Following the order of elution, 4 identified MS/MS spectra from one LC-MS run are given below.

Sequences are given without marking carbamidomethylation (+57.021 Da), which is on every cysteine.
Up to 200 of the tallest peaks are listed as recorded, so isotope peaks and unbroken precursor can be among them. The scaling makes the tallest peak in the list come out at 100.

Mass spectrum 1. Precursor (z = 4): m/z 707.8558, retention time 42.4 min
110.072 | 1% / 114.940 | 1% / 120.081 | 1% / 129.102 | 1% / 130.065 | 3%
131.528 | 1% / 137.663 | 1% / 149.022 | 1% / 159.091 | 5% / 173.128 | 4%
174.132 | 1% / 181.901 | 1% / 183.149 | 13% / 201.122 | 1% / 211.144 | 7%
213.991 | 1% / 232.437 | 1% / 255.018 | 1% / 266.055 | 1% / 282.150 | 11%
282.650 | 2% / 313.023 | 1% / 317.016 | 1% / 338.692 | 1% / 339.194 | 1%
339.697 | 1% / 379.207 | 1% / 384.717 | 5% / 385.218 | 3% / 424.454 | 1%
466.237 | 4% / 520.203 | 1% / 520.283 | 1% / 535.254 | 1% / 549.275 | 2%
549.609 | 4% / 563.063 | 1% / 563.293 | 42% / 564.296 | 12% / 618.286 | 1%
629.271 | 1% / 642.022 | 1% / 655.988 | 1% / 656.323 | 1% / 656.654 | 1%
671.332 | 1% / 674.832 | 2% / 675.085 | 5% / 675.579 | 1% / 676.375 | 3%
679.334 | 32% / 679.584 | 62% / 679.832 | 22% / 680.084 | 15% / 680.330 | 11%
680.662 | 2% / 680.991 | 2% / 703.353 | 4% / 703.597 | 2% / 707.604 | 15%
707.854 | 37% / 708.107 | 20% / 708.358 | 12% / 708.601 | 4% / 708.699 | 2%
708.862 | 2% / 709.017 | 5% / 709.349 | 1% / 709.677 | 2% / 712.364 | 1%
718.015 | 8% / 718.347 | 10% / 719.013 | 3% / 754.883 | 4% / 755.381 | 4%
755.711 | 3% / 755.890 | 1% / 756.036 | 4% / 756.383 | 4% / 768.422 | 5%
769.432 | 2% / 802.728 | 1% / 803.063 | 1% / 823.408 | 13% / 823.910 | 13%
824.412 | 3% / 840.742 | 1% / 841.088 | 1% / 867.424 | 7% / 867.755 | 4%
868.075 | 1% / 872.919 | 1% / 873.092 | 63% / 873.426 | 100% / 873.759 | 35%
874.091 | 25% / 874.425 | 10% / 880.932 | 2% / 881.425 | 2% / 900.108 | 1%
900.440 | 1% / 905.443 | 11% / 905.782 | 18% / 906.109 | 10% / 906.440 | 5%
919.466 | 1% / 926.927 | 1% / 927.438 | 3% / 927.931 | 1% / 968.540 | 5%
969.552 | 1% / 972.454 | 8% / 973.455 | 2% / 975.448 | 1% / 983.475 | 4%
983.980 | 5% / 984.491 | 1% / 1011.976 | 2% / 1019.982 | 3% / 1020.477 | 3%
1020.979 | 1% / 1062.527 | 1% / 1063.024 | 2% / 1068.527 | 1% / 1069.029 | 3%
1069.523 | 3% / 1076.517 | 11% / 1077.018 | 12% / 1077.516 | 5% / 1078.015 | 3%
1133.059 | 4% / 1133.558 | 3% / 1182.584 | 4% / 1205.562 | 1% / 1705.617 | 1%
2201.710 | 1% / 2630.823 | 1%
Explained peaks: y3 = 379.21; y4 = 466.24; y5 = 563.29; y5²⁺ = 282.15; y6 = 676.38; y6²⁺ = 338.69; y14²⁺ = 754.88; y15²⁺ = 823.41; y15³⁺ = 549.28; y16²⁺ = 880.93; y23³⁺ = 840.74; y24³⁺ = 873.09; y25³⁺ = 905.44; y25⁴⁺ = 679.33; b2 = 211.14; b11 = 1182.58; b19²⁺ = 983.48; b19³⁺ = 655.99; b20²⁺ = 1076.52; b20³⁺ = 718.02; b21²⁺ = 1133.06; b16-NH3²⁺ = 867.42; a2 = 183.15; parent-NH3⁴⁺ = 703.35; parent⁴⁺ = 707.60; immonium H = 110.07; immonium F = 120.08; immonium W = 159.09; y5²⁺ M+1 = 282.65; y6²⁺ M+1 = 339.19; y6²⁺ M+2 = 339.70; y15³⁺ M+1 = 549.61; y5 M+1 = 564.30; b19³⁺ M+1 = 656.32; b19³⁺ M+2 = 656.65; y25⁴⁺ M+1 = 679.58; y25⁴⁺ M+2 = 679.83; y25⁴⁺ M+3 = 680.08; parent⁴⁺ M+1 = 707.85; parent⁴⁺ M+2 = 708.11; parent⁴⁺ M+3 = 708.36; b20³⁺ M+1 = 718.35; y14²⁺ M+1 = 755.38; y15²⁺ M+1 = 823.91; y15²⁺ M+2 = 824.41; y24³⁺ M+1 = 873.43; y24³⁺ M+2 = 873.76; y24³⁺ M+3 = 874.09; y25³⁺ M+1 = 905.78; y25³⁺ M+2 = 906.11; y25³⁺ M+3 = 906.44; b19²⁺ M+1 = 983.98; b20²⁺ M+1 = 1077.02; b20²⁺ M+2 = 1077.52; b20²⁺ M+3 = 1078.02; b21²⁺ M+1 = 1133.56
Proposed sequence: LPPDRVGANFDHSSRTSAGWLPSFGR picked at isotope +1 (confidence 90%)
Modified residues: none
Calculated monoisotopic mass: 2826.3950 Da
Organism: Homo sapiens
Stretches of unproven order: D4-F10, S13-G19, F24-R26

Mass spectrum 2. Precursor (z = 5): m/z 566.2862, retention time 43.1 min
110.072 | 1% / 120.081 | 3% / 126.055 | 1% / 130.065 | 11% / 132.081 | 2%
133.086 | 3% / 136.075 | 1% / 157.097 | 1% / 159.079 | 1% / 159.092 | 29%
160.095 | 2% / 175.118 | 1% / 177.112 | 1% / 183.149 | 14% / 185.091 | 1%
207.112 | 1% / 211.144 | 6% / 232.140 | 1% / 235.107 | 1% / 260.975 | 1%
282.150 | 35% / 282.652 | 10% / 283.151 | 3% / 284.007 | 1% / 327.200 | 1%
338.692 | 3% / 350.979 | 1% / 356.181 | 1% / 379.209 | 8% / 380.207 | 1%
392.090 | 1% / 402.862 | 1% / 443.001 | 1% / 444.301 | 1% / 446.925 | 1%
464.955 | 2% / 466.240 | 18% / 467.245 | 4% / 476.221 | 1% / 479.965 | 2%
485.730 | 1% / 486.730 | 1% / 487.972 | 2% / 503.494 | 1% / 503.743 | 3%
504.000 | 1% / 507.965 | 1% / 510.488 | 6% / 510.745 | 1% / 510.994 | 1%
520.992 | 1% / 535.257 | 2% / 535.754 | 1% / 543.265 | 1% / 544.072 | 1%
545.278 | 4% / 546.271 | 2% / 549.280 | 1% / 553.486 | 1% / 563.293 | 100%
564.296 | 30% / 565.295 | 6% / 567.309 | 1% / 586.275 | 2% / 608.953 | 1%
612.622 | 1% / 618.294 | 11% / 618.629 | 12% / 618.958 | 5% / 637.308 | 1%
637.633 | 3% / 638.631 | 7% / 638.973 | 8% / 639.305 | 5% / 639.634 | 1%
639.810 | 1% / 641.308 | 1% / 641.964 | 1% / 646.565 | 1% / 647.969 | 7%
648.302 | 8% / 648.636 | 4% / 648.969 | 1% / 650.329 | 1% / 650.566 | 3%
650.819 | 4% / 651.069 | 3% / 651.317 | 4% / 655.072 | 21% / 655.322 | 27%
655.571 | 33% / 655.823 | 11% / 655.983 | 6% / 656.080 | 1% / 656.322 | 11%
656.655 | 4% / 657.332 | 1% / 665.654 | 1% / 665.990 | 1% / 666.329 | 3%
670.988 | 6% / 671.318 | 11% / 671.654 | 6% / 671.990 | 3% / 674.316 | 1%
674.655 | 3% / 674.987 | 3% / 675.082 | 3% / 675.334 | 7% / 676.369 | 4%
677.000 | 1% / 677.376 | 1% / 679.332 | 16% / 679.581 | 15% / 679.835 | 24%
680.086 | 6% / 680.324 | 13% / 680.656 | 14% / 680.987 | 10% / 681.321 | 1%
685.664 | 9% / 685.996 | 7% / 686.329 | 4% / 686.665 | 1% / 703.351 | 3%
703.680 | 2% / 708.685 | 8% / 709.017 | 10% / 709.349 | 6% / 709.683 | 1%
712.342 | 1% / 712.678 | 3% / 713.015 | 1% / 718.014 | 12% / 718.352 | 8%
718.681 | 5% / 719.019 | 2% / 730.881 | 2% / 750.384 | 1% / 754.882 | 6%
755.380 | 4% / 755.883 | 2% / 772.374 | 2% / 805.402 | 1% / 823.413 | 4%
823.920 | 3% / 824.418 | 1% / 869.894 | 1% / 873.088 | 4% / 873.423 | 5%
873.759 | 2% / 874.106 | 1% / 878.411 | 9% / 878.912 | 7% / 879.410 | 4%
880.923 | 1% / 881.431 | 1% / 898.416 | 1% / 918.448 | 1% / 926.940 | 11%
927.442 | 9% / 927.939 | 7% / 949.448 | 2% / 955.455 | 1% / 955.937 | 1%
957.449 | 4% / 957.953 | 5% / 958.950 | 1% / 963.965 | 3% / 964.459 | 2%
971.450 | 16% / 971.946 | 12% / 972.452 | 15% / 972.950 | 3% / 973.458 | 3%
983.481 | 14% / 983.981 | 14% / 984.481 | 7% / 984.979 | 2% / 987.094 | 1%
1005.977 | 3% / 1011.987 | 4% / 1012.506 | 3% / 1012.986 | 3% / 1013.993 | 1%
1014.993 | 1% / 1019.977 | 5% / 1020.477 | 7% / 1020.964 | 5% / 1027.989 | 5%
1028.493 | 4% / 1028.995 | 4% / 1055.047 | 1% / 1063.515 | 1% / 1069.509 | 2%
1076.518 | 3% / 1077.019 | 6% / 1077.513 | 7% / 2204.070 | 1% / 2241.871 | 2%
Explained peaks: y1 = 175.12; y2 = 232.14; y3 = 379.21; y4 = 466.24; y5 = 563.29; y5²⁺ = 282.15; y6 = 676.37; y6²⁺ = 338.69; y14²⁺ = 754.88; y15²⁺ = 823.41; y15³⁺ = 549.28; y16²⁺ = 880.92; y18³⁺ = 674.66; y24³⁺ = 873.09; b2 = 211.14; b19²⁺ = 983.48; b19³⁺ = 655.98; b20²⁺ = 1076.52; b20³⁺ = 718.01; y5-H2O = 545.28; y5-NH3 = 546.27; a2 = 183.15; int. VG = 157.10; int. PS = 185.09; int. SF-CO = 207.11; int. SF = 235.11; immonium H = 110.07; immonium F = 120.08; immonium W = 159.09; immonium W M+1 = 160.10; y5²⁺ M+1 = 282.65; y5²⁺ M+2 = 283.15; y4 M+1 = 467.25; y5 M+1 = 564.30; y5 M+2 = 565.30; b19³⁺ M+1 = 656.32; b19³⁺ M+2 = 656.66; y18³⁺ M+1 = 674.99; y6 M+1 = 677.38; b20³⁺ M+1 = 718.35; b20³⁺ M+2 = 718.68; b20³⁺ M+3 = 719.02; y14²⁺ M+1 = 755.38; y14²⁺ M+2 = 755.88; y15²⁺ M+1 = 823.92; y15²⁺ M+2 = 824.42; y24³⁺ M+1 = 873.42; y24³⁺ M+2 = 873.76; y16²⁺ M+1 = 881.43; b19²⁺ M+1 = 983.98; b19²⁺ M+2 = 984.48; b19²⁺ M+3 = 984.98; b20²⁺ M+1 = 1077.02; b20²⁺ M+2 = 1077.51
Proposed sequence: LPPDRVGANFDHSSRTSAGWLPSFGR (confidence 90%)
Modified residues: none
Calculated monoisotopic mass: 2826.3950 Da
Organism: Homo sapiens
Stretches of unproven order: L1-P2, P3-A8, N9-F10, S13-G19

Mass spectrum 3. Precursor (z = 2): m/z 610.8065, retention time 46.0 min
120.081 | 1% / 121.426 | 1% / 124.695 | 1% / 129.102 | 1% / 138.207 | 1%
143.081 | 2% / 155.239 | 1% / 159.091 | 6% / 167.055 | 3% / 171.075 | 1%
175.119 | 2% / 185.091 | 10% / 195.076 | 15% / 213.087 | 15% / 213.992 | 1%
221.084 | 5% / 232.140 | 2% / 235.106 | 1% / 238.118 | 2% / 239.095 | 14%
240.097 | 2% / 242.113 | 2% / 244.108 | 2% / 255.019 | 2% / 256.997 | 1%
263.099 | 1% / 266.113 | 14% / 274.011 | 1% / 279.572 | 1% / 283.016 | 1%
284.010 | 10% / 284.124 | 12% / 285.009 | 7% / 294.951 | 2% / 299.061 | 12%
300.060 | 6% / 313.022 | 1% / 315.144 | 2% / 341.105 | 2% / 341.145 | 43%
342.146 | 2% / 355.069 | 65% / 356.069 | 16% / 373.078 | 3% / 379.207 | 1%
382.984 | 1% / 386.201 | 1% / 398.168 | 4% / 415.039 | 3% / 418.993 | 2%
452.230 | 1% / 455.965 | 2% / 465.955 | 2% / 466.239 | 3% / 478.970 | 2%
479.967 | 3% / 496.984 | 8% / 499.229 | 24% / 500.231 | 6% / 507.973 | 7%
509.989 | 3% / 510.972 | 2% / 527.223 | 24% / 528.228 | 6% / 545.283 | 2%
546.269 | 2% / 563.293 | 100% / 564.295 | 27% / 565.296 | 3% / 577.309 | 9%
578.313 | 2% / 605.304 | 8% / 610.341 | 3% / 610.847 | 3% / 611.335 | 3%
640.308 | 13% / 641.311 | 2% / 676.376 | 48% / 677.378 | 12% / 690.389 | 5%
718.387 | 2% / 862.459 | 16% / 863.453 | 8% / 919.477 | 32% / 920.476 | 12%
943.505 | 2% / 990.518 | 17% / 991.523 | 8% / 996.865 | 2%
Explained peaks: y1 = 175.12; y2 = 232.14; y3 = 379.21; y4 = 466.24; y5 = 563.29; y6 = 676.38; y7 = 862.46; y8 = 919.48; y9 = 990.52; y5-H2O = 545.28; y5-NH3 = 546.27; b2-H2O = 213.09; b3-H2O = 284.12; b4-H2O = 341.15; b5-H2O = 527.22; b6-H2O = 640.31; int. PS = 185.09; int. SF = 235.11; int. GW = 244.11; int. AGW = 315.14; immonium F = 120.08; immonium W = 159.09; b4-H2O M+1 = 342.15; b5-H2O M+1 = 528.23; y5 M+1 = 564.30; y5 M+2 = 565.30; b6-H2O M+1 = 641.31; y6 M+1 = 677.38; y8 M+1 = 920.48; y9 M+1 = 991.52
Proposed sequence: (ac)-TSAGWLPSFGR (confidence 99%)
Modified residues: acetylation on the N-terminus
Calculated monoisotopic mass: 1219.5986 Da
Organism: Homo sapiens
Stretches of unproven order: T1-S2

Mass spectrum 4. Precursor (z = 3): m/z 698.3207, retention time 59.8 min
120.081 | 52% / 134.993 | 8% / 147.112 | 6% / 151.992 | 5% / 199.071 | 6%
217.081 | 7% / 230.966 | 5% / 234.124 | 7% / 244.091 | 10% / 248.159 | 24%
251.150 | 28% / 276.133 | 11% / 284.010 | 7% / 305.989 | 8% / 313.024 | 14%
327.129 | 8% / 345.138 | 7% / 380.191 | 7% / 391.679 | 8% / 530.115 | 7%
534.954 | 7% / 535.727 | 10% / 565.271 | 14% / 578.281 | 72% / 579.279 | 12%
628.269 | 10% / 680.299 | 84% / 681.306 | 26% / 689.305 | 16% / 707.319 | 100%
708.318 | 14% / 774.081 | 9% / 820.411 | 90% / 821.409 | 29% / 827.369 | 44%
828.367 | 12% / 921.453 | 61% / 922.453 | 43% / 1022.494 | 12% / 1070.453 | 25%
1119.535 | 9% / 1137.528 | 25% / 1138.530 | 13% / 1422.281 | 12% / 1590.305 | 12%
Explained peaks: y1 = 147.11; y2 = 248.16; y5 = 578.28; y6 = 707.32; y7 = 820.41; y8 = 921.45; y9 = 1022.49; y10 = 1137.53; b2 = 251.15; b3 = 380.19; b5 = 565.27; b6 = 680.30; b7 = 827.37; b9 = 1070.45; b9²⁺ = 535.73; y6-H2O = 689.31; b11-NH3²⁺ = 628.27; int. DT-H2O = 199.07; int. DT = 217.08; int. EN = 244.09; int. FQ = 276.13; int. QDT-H2O = 327.13; int. QDT = 345.14; immonium F = 120.08; y5 M+1 = 579.28; b6 M+1 = 681.31; y6 M+1 = 708.32; y7 M+1 = 821.41; b7 M+1 = 828.37; y8 M+1 = 922.45; y10 M+1 = 1138.53
Proposed sequence: LHENADFQDTTLESQDTK picked at isotope +1 (confidence 90%)
Modified residues: none
Calculated monoisotopic mass: 2090.9393 Da
Organism: Homo sapiens
Stretches of unproven order: L1-H2, N4-A5, S14-D16

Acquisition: In terms of species, the sample is from Homo sapiens. Digestion of the proteins employed trypsin. Which fragmentation method? HCD.